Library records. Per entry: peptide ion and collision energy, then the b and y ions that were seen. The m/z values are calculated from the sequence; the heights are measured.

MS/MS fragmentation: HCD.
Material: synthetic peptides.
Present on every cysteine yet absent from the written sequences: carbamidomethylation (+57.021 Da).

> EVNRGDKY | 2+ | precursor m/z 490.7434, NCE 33
182.081 (55) [y1]  229.118 (10) [b2]  310.176 (18) [y2]  400.206 (35) [b7^2]  499.262 (16) [b4]  671.311 (100) [b6]  752.369 (71) [y6]  799.406 (68) [b7]

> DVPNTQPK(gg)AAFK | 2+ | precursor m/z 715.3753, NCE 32
147.113 (15) [y1]  215.103 (4) [b2]  294.181 (9) [y2]  365.218 (6) [y3]  388.227 (2) [y6^2]  436.255 (11) [y4]  502.780 (1) [y8^2]  559.801 (3) [y9^2]
608.328 (90) [y10^2]  678.393 (4) [y5]  775.446 (100) [y6]  903.505 (8) [y7]  1004.552 (28) [y8]  1118.595 (17) [y9]  1215.648 (20) [y10]

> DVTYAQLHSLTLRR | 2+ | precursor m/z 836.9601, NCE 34
175.119 (49) [y1]  215.103 (20) [b2]  316.150 (26) [b3]  331.220 (1) [y2]  441.767 (8) [y7^2]  444.304 (3) [y3]  479.214 (7) [b4]  498.309 (8) [y8^2]
545.352 (3) [y4]  550.251 (12) [b5]  562.338 (7) [y9^2]  597.857 (9) [y10^2]  658.436 (3) [y5]  678.309 (7) [b6]  679.389 (13) [y11^2]  729.912 (19) [y12^2]
745.468 (10) [y6]  749.904 (2) [b13^2]  779.447 (100) [y13^2]  791.393 (6) [b7]  882.527 (14) [y7]  928.452 (6) [b8]  995.611 (5) [y8]  1015.484 (4) [b9]
1123.669 (4) [y9]  1128.568 (2) [b10]  1194.707 (6) [y10]  1229.616 (2) [b11]  1357.770 (2) [y11]  1458.818 (2) [y12]  1498.801 (11) [b13]

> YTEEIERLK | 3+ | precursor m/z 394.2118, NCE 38
147.113 (28) [y1]  208.653 (2) [y3^2]  260.197 (17) [y2]  265.118 (7) [b2]  273.174 (2) [y4^2]  329.716 (11) [y5^2]  394.237 (2) [y6^2]  416.298 (56) [y3]
458.759 (2) [y7^2]  545.341 (100) [y4]  658.425 (82) [y5]  787.467 (80) [y6]  916.510 (15) [y7]

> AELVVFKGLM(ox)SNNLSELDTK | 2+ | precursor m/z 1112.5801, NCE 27
147.113 (9) [y1]  201.087 (14) [b2]  248.160 (100) [y2]  314.171 (55) [b3]  363.187 (29) [y3]  413.239 (81) [b4]  476.271 (27) [y4]  512.308 (57) [b5]
605.314 (15) [y5]  659.376 (30) [b6]  692.346 (35) [y6]  710.369 (8) [b13^2]  766.911 (8) [b14^2]  783.396 (19) [y14^2]  787.471 (9) [b7]  805.430 (9) [y7]
844.493 (19) [b8]  856.930 (30) [y15^2]  906.464 (21) [y16^2]  919.473 (12) [y8]  955.998 (16) [y17^2]  957.577 (23) [b9]  989.004 (5) [b18^2]  1012.540 (21) [y18^2]
1033.516 (11) [y9]  1039.527 (10) [b19^2]  1120.548 (34) [y10]  1267.583 (25) [y11]  1305.687 (6) [b12]  1380.667 (12) [y12]  1419.730 (10) [b13]  1437.689 (87) [y13]
1532.814 (16) [b14]  1565.784 (33) [y14]  1712.852 (23) [y15]  1748.889 (13) [b16]  1811.921 (12) [y16]  1861.973 (5) [b17]  1977.000 (30) [b18]